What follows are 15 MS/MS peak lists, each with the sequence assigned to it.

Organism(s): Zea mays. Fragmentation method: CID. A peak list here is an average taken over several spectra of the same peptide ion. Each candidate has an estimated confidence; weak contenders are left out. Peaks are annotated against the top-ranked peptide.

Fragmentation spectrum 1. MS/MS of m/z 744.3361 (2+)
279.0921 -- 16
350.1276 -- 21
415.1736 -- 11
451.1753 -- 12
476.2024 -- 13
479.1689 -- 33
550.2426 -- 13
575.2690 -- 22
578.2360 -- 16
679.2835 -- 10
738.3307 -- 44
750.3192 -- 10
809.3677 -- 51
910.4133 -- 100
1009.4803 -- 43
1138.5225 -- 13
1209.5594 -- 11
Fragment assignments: y4 at 476.2024, y5 at 575.2690, y6 at 738.3307, y7 at 809.3677, y8 at 910.4133, y9 at 1009.4803, y10 at 1138.5225, y11 at 1209.5594, b2 at 279.0921, b3 at 350.1276, b4 at 479.1689, b5 at 578.2360, b6 at 679.2835, b7 at 750.3192, a4 at 451.1753, a5 at 550.2426, internal-DAEV at 415.1736
Peptide candidates:
#1 YDAEVTAYVEDGR (prob. 99%)
Mods: none
Bond coverage: 8 of 12

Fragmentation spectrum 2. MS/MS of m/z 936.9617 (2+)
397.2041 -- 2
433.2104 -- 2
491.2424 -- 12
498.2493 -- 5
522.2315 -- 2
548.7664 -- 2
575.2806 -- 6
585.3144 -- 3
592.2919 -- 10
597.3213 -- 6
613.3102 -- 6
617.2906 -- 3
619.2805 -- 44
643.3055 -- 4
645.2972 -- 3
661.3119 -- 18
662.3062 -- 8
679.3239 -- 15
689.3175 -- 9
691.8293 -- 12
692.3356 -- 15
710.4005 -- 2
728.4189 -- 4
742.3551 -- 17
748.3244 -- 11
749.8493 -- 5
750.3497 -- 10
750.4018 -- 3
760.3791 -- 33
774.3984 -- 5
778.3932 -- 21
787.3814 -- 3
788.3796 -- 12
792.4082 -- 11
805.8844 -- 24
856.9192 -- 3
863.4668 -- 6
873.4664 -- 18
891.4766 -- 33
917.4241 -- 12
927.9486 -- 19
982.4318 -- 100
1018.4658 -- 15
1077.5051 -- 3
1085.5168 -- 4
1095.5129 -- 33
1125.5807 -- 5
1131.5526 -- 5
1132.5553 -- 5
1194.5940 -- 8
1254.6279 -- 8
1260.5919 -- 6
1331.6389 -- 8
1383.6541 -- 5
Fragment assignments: y4 at 522.2315, y5 at 619.2805, y6 at 748.3244, y8 at 982.4318, y9 at 1095.5129, y10 at 1194.5940, y12 2+ at 691.8293, y14 2+ at 805.8844, b4 at 491.2424, b5 at 592.2919, b6 at 679.3239, b7 at 778.3932, b8 at 891.4766, b10 at 1125.5807, b11 at 1254.6279, y9-H2O at 1077.5051, b6-H2O at 661.3119, b7-H2O at 760.3791, b8-H2O at 873.4664, a7 at 750.4018, a8 at 863.4668, precursor-H2O 2+ at 927.9486, b6-H2O isotope at 662.3062, y12 2+ isotope at 692.3356
Peptide candidates:
#1 YVLDTSVLPHEPESMR (prob. 99%)
Mods: none
Bond coverage: 9 of 15

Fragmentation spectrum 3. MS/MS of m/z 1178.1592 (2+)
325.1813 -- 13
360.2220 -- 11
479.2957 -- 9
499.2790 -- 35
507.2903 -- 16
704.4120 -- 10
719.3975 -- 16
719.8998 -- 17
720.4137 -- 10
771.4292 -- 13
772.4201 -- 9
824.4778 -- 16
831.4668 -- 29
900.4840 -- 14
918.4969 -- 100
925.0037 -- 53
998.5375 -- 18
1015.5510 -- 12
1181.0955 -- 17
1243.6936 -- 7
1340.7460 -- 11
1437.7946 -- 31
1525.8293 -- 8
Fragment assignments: y8 at 824.4778, y12 at 1243.6936, y13 at 1340.7460, y14 at 1437.7946, y14 2+ at 719.3975, y18 2+ at 925.0037, y19 2+ at 998.5375, b3 at 360.2220, b4 at 507.2903, b7 at 831.4668, b8 at 918.4969, b9 at 1015.5510, b8-H2O at 900.4840, a4 at 479.2957, internal-PVQ at 325.1813, y14 2+ isotope at 719.8998, y14 2+ 2nd isotope at 720.4137
Peptide candidates:
#1 VFLFPVQSPPPPPQPAGILEPK (prob. 90%)
Mods: none
Bond coverage: 7 of 21

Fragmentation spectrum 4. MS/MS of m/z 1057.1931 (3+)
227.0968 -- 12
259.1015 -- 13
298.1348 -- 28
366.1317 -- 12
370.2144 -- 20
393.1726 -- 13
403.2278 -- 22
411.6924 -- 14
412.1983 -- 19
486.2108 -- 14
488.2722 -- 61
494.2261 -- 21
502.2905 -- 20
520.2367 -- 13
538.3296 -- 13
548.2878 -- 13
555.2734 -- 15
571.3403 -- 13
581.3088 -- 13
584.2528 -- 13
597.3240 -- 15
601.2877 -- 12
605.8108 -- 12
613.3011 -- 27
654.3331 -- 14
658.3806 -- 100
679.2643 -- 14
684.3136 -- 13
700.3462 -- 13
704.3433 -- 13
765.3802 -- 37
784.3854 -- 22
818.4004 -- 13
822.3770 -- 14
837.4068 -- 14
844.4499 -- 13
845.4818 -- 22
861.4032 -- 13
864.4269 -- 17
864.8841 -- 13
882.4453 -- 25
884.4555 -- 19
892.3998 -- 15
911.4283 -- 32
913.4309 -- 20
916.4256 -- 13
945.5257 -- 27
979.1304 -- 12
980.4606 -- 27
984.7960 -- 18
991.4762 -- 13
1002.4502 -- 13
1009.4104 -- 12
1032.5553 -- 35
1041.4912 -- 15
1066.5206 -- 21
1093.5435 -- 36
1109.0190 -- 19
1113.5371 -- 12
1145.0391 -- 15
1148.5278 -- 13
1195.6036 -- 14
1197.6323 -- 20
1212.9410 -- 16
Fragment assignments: y4 at 488.2722, y6 at 658.3806, y8 at 844.4499, y9 at 945.5257, y10 at 1032.5553, y11 at 1195.6036, y17 2+ at 916.4256, y18 2+ at 980.4606, y21 2+ at 1109.0190, b6 at 597.3240, b9 at 882.4453, y7-H2O 2+ at 370.2144, b8-H2O at 765.3802, b9-H2O at 864.4269, b12-H2O at 1093.5435, internal-PEA at 298.1348
Peptide candidates:
#1 TVPEAVDAVASAVQSGQYNSYSTSVGLELAR (prob. 90%)
Mods: none
Bond coverage: 11 of 30

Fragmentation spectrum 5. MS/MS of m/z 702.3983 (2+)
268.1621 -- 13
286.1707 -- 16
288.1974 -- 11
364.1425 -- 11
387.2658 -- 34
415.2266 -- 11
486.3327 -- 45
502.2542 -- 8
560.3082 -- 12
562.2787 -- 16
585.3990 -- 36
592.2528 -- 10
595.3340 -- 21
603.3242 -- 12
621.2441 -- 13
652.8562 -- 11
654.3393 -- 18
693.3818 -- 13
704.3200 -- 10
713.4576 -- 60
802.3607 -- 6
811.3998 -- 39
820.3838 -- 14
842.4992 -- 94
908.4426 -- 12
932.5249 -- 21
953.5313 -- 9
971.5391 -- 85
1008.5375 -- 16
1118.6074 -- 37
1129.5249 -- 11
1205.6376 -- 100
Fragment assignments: y2 at 288.1974, y3 at 387.2658, y4 at 486.3327, y5 at 585.3990, y6 at 713.4576, y7 at 842.4992, y8 at 971.5391, y9 at 1118.6074, y10 at 1205.6376, y10 2+ at 603.3242, y11 2+ at 652.8562, b3 at 286.1707, b5 at 562.2787, y8-H2O at 953.5313, b3-H2O at 268.1621, b4-H2O at 415.2266, precursor-H2O 2+ at 693.3818, internal-SFE at 364.1425
Peptide candidates:
#1 VVSFEEQVVVIR (prob. 99%)
Mods: none
Bond coverage: 10 of 11

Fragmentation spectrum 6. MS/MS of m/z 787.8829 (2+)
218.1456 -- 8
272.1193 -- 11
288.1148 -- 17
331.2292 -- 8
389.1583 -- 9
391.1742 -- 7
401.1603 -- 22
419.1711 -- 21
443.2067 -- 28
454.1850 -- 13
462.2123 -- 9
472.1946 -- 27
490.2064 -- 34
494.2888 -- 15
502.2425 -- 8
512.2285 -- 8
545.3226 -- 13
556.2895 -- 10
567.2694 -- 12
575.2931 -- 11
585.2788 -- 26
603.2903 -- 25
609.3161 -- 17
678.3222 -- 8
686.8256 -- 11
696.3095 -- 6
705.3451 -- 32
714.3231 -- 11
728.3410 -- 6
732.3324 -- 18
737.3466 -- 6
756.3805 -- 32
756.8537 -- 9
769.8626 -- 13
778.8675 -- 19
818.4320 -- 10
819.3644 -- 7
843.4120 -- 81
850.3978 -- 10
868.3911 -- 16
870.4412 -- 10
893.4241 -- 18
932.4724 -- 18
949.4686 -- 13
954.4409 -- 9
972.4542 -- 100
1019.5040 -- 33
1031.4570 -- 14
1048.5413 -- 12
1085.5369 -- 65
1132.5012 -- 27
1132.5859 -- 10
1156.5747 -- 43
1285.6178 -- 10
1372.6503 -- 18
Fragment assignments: y2 at 218.1456, y3 at 331.2292, y4 at 494.2888, y5 at 609.3161, y6 at 756.3805, y7 at 843.4120, y8 at 972.4542, y9 at 1085.5369, y10 at 1156.5747, y11 at 1285.6178, y12 at 1372.6503, y12 2+ at 686.8256, y13 2+ at 737.3466, b4 at 419.1711, b5 at 490.2064, b6 at 603.2903, b7 at 732.3324, b8 at 819.3644, y8-H2O at 954.4409, y13-H2O 2+ at 728.3410, b3-H2O at 272.1193, b4-H2O at 401.1603, b5-H2O at 472.1946, b6-H2O at 585.2788, b7-H2O at 714.3231, a4 at 391.1742, a5 at 462.2123, a6 at 575.2931, precursor-H2O 2+ at 778.8675, internal-SEA at 288.1148, internal-TSEA at 389.1583, internal-EALE at 443.2067
Peptide candidates:
#1 TTSEALESFDYIAK (prob. 99%)
Mods: none
Bond coverage: 12 of 13

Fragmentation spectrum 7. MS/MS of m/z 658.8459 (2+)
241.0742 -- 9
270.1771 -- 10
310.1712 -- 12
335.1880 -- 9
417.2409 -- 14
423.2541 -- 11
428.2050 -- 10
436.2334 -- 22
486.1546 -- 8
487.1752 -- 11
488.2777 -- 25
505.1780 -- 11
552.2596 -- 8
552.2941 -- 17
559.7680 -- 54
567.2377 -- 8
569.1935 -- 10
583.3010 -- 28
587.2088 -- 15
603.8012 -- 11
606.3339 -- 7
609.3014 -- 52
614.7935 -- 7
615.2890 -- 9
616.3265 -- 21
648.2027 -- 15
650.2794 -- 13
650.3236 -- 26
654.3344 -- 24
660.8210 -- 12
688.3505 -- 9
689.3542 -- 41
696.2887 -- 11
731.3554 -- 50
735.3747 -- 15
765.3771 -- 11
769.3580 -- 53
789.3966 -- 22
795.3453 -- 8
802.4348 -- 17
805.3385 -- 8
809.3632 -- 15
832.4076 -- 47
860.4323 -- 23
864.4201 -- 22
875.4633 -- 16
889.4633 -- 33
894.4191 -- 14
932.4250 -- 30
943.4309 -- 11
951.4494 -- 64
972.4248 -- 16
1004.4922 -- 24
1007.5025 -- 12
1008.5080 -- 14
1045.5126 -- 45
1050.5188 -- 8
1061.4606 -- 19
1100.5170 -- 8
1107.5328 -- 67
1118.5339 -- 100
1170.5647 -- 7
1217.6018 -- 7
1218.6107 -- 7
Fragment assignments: y2 at 310.1712, y3 at 423.2541, y4 at 552.2941, y5 at 689.3542, y6 at 802.4348, y7 at 889.4633, y8 at 1004.4922, y9 at 1118.5339, y9 2+ at 559.7680, y10 at 1217.6018, y10 2+ at 609.3014, b4 at 428.2050, b7 at 765.3771, b8 at 894.4191, b9 at 1007.5025, b10 at 1170.5647, y7-H2O 2+ at 436.2334, y9-H2O at 1100.5170, precursor-NH3 2+ at 650.3236, b9 isotope at 1008.5080, y10 isotope at 1218.6107
Peptide candidates:
#1 VVNDSLHELYK (prob. 99%)
Mods: none
Bond coverage: 10 of 10

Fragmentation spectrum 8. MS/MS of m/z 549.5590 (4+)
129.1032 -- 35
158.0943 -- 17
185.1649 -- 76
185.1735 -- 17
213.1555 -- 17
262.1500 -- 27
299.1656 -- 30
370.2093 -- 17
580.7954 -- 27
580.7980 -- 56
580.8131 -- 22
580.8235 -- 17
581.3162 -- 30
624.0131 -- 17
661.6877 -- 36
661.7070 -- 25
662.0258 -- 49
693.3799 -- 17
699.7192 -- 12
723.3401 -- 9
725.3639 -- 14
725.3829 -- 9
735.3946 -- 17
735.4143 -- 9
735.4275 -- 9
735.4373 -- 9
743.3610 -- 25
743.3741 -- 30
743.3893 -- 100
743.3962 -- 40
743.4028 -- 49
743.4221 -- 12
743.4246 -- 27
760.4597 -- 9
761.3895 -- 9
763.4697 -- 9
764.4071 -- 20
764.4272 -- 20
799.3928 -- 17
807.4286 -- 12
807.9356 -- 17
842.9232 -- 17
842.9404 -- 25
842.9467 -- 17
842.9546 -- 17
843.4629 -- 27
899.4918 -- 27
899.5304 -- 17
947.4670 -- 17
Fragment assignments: y2 at 262.1500, y7 at 761.3895, y9 at 947.4670, y11 2+ at 580.7980, y14 2+ at 743.3893, y15 2+ at 807.4286, y16 2+ at 842.9546, y17 2+ at 899.4918, y19 3+ at 661.6877, b2 at 213.1555, y1-NH3 at 158.0943, y7-H2O at 743.4028, a2 at 185.1649, internal-INA at 299.1656, internal-NALA at 370.2093, y19 3+ isotope at 662.0258, y15 2+ isotope at 807.9356, y16 2+ isotope at 843.4629
Peptide candidates:
#1 VINALAKPIDGRGEIVASESR (prob. 90%)
Mods: none
Bond coverage: 9 of 20
Source protein: ATP synthase subunit alpha, chloroplastic (atpA, P05022)

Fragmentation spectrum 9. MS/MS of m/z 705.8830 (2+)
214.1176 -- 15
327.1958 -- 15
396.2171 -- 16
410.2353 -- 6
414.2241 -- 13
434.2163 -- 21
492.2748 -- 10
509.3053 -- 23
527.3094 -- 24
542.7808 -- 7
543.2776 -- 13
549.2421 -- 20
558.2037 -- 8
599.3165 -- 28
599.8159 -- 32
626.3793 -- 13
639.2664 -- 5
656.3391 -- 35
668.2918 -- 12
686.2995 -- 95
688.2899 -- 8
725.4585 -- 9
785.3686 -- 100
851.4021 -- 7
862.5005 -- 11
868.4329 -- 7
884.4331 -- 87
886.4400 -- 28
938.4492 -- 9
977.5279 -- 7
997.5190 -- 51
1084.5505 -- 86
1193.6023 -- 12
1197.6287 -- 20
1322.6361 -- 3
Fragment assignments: y4 at 434.2163, y5 at 549.2421, y6 at 686.2995, y7 at 785.3686, y8 at 884.4331, y9 at 997.5190, y10 at 1084.5505, y10 2+ at 542.7808, y11 at 1197.6287, y11 2+ at 599.3165, y12 2+ at 656.3391, b2 at 214.1176, b3 at 327.1958, b4 at 414.2241, b5 at 527.3094, b6 at 626.3793, b8 at 862.5005, b9 at 977.5279, b11 at 1193.6023, y6-H2O at 668.2918, b4-H2O at 396.2171, b5-H2O at 509.3053, y11 2+ isotope at 599.8159
Peptide candidates:
#1 VNISLVVHDSEAK (prob. 99%)
Mods: none
Bond coverage: 10 of 12

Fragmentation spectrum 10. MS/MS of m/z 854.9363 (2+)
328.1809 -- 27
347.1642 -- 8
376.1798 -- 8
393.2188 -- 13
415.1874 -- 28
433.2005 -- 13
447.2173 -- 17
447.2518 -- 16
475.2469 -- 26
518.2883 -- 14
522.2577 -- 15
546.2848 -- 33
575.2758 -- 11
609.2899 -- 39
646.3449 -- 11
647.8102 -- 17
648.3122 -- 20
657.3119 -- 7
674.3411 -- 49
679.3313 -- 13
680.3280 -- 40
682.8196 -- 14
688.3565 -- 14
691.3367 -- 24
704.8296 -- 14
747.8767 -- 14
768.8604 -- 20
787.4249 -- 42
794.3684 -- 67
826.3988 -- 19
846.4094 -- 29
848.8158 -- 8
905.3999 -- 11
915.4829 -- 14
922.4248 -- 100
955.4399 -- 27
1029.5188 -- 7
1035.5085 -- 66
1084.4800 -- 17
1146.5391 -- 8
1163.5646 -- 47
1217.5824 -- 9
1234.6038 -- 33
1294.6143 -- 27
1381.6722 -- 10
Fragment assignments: y3 at 393.2188, y4 at 522.2577, y5 at 609.2899, y6 at 680.3280, y7 at 794.3684, y8 at 922.4248, y9 at 1035.5085, y10 at 1163.5646, y11 at 1234.6038, y12 at 1381.6722, y12 2+ at 691.3367, y13 2+ at 747.8767, b3 at 328.1809, b4 at 475.2469, b5 at 546.2848, b6 at 674.3411, b7 at 787.4249, b8 at 915.4829, b9 at 1029.5188, y8-NH3 at 905.3999, y10-NH3 at 1146.5391, y11-NH3 at 1217.5824, y12-NH3 2+ at 682.8196, b6-NH3 at 657.3119, a4 at 447.2518, a5 at 518.2883, a6 at 646.3449, precursor-NH3 2+ at 846.4094, internal-FAQ at 347.1642, internal-DIF at 376.1798, internal-DIFA at 447.2173
Peptide candidates:
#1 VDIFAQLQNASEAFR (prob. 99%)
Mods: none
Bond coverage: 11 of 14

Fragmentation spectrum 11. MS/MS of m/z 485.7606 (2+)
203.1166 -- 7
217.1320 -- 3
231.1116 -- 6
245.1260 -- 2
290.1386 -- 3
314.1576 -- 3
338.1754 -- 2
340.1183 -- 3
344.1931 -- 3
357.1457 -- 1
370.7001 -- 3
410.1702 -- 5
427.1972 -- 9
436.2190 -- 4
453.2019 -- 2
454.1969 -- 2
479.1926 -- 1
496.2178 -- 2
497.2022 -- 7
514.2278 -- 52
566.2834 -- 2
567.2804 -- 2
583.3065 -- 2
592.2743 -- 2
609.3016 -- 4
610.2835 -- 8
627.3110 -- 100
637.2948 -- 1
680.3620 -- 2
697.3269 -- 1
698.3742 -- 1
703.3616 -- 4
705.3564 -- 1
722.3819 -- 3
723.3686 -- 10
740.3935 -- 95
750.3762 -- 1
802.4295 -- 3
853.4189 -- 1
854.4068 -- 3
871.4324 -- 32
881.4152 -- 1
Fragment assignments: y2 at 290.1386, y3 at 427.1972, y4 at 514.2278, y5 at 627.3110, y5 2+ at 314.1576, y6 at 740.3935, y6 2+ at 370.7001, y7 at 871.4324, y7 2+ at 436.2190, b2 at 231.1116, b3 at 344.1931, y3-NH3 at 410.1702, y4-H2O at 496.2178, y4-NH3 at 497.2022, y5-H2O at 609.3016, y5-NH3 at 610.2835, y6-H2O at 722.3819, y6-NH3 at 723.3686, y7-H2O at 853.4189, y7-NH3 at 854.4068, a2 at 203.1166, internal-MI-CO at 217.1320, internal-MI at 245.1260, internal-LSH at 338.1754, internal-SHD at 340.1183, internal-LSHD at 453.2019
Peptide candidates:
#1 VMILSHDR (prob. 99%)
Mods: none
Bond coverage: 6 of 7

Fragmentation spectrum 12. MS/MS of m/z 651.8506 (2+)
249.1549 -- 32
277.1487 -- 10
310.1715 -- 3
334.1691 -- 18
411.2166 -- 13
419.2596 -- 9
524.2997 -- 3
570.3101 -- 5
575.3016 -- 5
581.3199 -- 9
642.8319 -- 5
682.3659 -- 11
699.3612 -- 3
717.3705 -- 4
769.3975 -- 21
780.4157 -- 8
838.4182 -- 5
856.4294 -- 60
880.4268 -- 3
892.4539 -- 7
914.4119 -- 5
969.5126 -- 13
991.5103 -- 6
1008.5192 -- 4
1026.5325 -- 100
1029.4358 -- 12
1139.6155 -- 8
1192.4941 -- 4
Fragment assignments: y2 at 310.1715, y3 at 411.2166, y4 at 524.2997, y5 at 581.3199, y6 at 682.3659, y7 at 769.3975, y8 at 856.4294, y9 at 969.5126, y10 at 1026.5325, y11 at 1139.6155, y11 2+ at 570.3101, b2 at 277.1487, b3 at 334.1691, b9 at 892.4539, y8-H2O at 838.4182, y10-H2O at 1008.5192, a2 at 249.1549, precursor-H2O 2+ at 642.8319
Peptide candidates:
#1 YIGLSSTGITYK (prob. 99%)
Mods: none
Bond coverage: 10 of 11

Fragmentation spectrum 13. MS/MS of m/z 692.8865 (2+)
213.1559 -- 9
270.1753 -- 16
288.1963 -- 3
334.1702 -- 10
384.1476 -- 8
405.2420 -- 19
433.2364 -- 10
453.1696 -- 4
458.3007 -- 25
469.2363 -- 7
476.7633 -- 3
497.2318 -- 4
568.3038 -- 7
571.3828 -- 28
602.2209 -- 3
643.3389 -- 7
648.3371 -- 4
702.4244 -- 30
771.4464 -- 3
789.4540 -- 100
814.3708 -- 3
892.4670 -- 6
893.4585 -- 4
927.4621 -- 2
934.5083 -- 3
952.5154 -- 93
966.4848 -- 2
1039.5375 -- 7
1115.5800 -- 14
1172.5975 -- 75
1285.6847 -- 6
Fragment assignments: y2 at 288.1963, y4 at 458.3007, y5 at 571.3828, y6 at 702.4244, y7 at 789.4540, y8 at 952.5154, y8 2+ at 476.7633, y9 at 1115.5800, y10 at 1172.5975, y11 at 1285.6847, y11 2+ at 643.3389, b2 at 213.1559, b3 at 270.1753, b4 at 433.2364, b7 at 814.3708, b8 at 927.4621, y7-H2O at 771.4464, y8-H2O at 934.5083, b9-H2O at 966.4848, a4 at 405.2420, internal-LGY at 334.1702, internal-GYY at 384.1476, internal-LGYY at 497.2318
Peptide candidates:
#1 VLGYYSMIGLLR (prob. 99%)
Mods: none
Bond coverage: 9 of 11

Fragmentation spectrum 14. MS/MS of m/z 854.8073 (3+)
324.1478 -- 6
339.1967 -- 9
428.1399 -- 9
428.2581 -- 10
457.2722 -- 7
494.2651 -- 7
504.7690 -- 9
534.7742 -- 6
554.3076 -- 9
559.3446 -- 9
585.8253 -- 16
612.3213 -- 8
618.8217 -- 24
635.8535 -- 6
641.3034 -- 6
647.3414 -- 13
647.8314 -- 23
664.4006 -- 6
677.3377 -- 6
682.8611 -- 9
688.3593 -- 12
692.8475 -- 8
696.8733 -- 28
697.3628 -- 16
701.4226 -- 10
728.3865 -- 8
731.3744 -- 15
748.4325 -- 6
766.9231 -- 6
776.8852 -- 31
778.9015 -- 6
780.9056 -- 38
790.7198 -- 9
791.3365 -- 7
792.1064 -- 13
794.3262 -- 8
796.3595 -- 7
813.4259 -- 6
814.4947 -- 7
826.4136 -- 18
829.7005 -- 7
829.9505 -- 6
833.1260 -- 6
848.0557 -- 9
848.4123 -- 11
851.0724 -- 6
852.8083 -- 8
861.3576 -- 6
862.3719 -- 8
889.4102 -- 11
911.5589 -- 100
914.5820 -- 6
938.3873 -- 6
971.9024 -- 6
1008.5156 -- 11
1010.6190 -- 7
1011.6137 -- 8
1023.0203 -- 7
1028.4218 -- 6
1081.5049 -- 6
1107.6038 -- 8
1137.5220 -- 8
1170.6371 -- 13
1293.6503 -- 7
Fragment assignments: y5 at 559.3446, y7 at 701.4226, y8 at 814.4947, y9 at 911.5589, y10 at 1010.6190, y11 at 1170.6371, y11 2+ at 585.8253, y14 2+ at 728.3865, y16 2+ at 813.4259, b4 at 428.2581, b10 at 1008.5156, b10 2+ at 504.7690, b11 at 1107.6038, b11 2+ at 554.3076, b12 2+ at 618.8217, b13 at 1293.6503, b13 2+ at 647.3414, b14 2+ at 696.8733, b15 2+ at 776.8852, b16 2+ at 826.4136, y17-NH3 2+ at 848.4123, b14-NH3 2+ at 688.3593, internal-PPE at 324.1478, y10 isotope at 1011.6137
Peptide candidates:
#1 TVARPPEVSAVEGVC(+57.02)VPIAAVTALR (prob. 99%)
Mods: carbamidomethylation on C15
Bond coverage: 12 of 24

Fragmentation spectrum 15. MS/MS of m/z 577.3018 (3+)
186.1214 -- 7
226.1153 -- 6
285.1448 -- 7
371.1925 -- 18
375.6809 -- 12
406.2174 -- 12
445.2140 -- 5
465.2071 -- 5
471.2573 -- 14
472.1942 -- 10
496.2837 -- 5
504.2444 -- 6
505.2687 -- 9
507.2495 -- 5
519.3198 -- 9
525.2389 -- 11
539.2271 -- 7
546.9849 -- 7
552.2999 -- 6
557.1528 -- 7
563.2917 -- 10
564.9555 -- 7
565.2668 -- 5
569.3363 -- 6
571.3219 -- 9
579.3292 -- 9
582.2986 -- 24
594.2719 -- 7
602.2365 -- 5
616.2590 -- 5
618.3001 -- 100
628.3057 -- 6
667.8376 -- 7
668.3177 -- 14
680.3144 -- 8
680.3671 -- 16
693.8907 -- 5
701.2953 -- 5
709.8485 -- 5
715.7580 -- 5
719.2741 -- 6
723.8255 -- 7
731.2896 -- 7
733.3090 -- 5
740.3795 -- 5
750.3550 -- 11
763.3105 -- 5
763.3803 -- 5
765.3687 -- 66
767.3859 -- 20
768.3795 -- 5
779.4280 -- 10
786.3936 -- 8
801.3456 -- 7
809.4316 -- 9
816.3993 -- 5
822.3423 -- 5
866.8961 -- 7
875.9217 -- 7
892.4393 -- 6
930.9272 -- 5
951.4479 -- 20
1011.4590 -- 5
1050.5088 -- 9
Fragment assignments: y4 at 406.2174, y6 at 618.3001, y7 at 765.3687, y8 at 951.4479, y9 at 1050.5088, b6 at 552.2999, b7 at 680.3671, b8 at 779.4280, internal-PDSAT at 472.1942
Peptide candidates:
#1 VVPQAGQVWFPDSATK (prob. 90%)
Mods: none
Bond coverage: 6 of 15